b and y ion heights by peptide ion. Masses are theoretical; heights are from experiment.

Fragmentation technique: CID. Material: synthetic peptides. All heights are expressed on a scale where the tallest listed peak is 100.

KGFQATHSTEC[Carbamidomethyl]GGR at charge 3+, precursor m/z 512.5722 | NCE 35
167.100 1 "b3 2+" | 175.119 1 "y1" | 186.124 1 "b2" | 225.100 1 "y4 2+" |
231.129 1 "b4 2+" | 232.140 1 "y2" | 266.648 1 "b5 2+" | 289.162 4 "y3" |
333.192 2 "b3" | 340.145 1 "y6 2+" | 383.661 3 "y7 2+" | 385.701 18 "b7 2+" |
429.217 15 "b8 2+" | 449.193 14 "y4" | 452.191 7 "y8 2+" | 479.741 5 "b9 2+" |
502.714 3 "y9 2+" | 532.288 2 "b5" | 538.233 8 "y10 2+" | 544.262 8 "b10 2+" |
578.235 14 "y5" | 602.262 4 "y11 2+" | 624.277 3 "b11 2+" | 633.336 8 "b6" |
652.788 2 "b12 2+" | 675.796 9 "y12 2+" | 679.283 22 "y6" | 681.299 4 "b13 2+" |
704.307 100 "y13 2+" | 766.315 28 "y7" | 770.394 6 "b7" | 857.426 1 "b8" |
903.374 2 "y8" | 958.474 1 "b9" | 1004.421 1 "y9" | 1075.458 1 "y10"

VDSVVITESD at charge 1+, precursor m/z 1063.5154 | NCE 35
350.119 4 "y3" | 401.203 22 "b4" | 451.167 10 "y4" | 500.271 26 "b5" |
564.251 48 "y5" | 613.356 100 "b6" | 663.320 34 "y6" | 714.403 26 "b7" |
762.388 4 "y7" | 843.446 97 "b8" | 849.420 6 "y8" | 930.478 88 "b9" |
964.447 2 "y9"

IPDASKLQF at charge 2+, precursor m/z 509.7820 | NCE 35
166.086 2 "y1" | 211.144 2 "b2" | 268.166 1 "y4 2+" | 294.145 1 "y2" |
306.671 1 "b6 2+" | 311.682 1 "y5 2+" | 326.171 1 "b3" | 347.200 1 "y6 2+" |
363.213 1 "b7 2+" | 397.208 1 "b4" | 404.714 1 "y7 2+" | 407.229 1 "y3" |
427.243 3 "b8 2+" | 453.240 100 "y8 2+" | 484.240 1 "b5" | 535.324 1 "y4" |
612.335 1 "b6" | 622.356 4 "y5" | 693.393 4 "y6" | 725.419 1 "b7" |
808.420 11 "y7" | 853.478 3 "b8" | 905.473 5 "y8"

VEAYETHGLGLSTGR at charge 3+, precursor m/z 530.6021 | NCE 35
175.119 1 "y1" | 229.118 12 "b2" | 232.140 1 "y2" | 267.156 1 "y5 2+" |
300.155 2 "b3" | 333.188 1 "y3" | 352.208 1 "y7 2+" | 380.719 1 "y8 2+" |
415.688 1 "b7 2+" | 420.220 6 "y4" | 444.198 1 "b8 2+" | 449.249 1 "y9 2+" |
463.219 1 "b4" | 499.773 4 "y10 2+" | 500.740 6 "b9 2+" | 564.294 4 "y11 2+" |
585.793 5 "b11 2+" | 590.326 5 "y6" | 592.261 1 "b5" | 629.309 1 "b12 2+" |
645.826 7 "y12 2+" | 679.833 1 "b13 2+" | 681.344 100 "y13 2+" | 703.410 1 "y7" |
708.344 1 "b14 2+" | 745.865 14 "y14 2+" | 760.431 1 "y8" | 830.368 1 "b7" |
887.389 1 "b8" | 897.490 1 "y9" | 998.538 1 "y10" | 1000.473 1 "b9" |
1057.495 1 "b10" | 1170.579 1 "b11"

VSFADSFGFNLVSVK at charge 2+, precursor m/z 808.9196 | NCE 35
246.181 2 "y2" | 333.213 42 "y3" | 334.176 9 "b3" | 405.213 6 "b4" |
432.253 15 "y8 2+" | 432.282 15 "y4" | 505.787 1 "y9 2+" | 520.240 13 "b5" |
545.366 9 "y5" | 549.303 1 "y10 2+" | 607.272 7 "b6" | 642.335 3 "y12 2+" |
659.409 30 "y6" | 715.869 37 "y13 2+" | 754.341 22 "b7" | 759.385 8 "y14 2+" |
863.499 100 "y8" | 958.430 11 "b9" | 1010.567 47 "y9" | 1072.473 4 "b10" |
1097.599 40 "y10" | 1185.557 13 "b11" | 1212.626 41 "y11" | 1283.663 16 "y12" |
1284.626 46 "b12" | 1371.658 4 "b13" | 1430.731 3 "y13" | 1470.726 7 "b14" |
1517.763 1 "y14"

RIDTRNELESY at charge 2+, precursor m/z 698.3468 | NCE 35
269.113 8 "y2" | 270.192 4 "b2" | 321.688 3 "b5 2+" | 378.709 5 "b6 2+" |
385.219 84 "b3" | 398.156 1 "y3" | 443.230 24 "b7 2+" | 455.717 1 "y7 2+" |
486.267 5 "b4" | 499.773 12 "b8 2+" | 506.241 1 "y8 2+" | 511.240 1 "y4" |
563.754 1 "y9 2+" | 564.294 57 "b9 2+" | 620.296 1 "y10 2+" | 640.282 1 "y5" |
642.368 4 "b5" | 754.325 1 "y6" | 756.411 1 "b6" | 885.454 1 "b7" |
910.427 2 "y7" | 998.538 1 "b8" | 1011.474 100 "y8" | 1126.501 5 "y9" |
1127.580 2 "b9" | 1214.612 1 "b10" | 1239.585 4 "y10"

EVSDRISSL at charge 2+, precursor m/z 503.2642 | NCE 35
219.134 100 "y2" | 229.118 20 "b2" | 288.179 19 "y5 2+" | 294.143 1 "b5 2+" |
306.166 51 "y3" | 316.150 2 "b3" | 345.693 1 "y6 2+" | 389.209 53 "y7 2+" |
394.201 6 "b7 2+" | 419.250 37 "y4" | 431.177 6 "b4" | 437.717 45 "b8 2+" |
438.743 10 "y8 2+" | 575.351 12 "y5" | 587.278 5 "b5" | 690.378 9 "y6" |
700.362 19 "b6" | 777.410 82 "y7" | 787.394 46 "b7" | 874.427 10 "b8" |
876.479 2 "y8"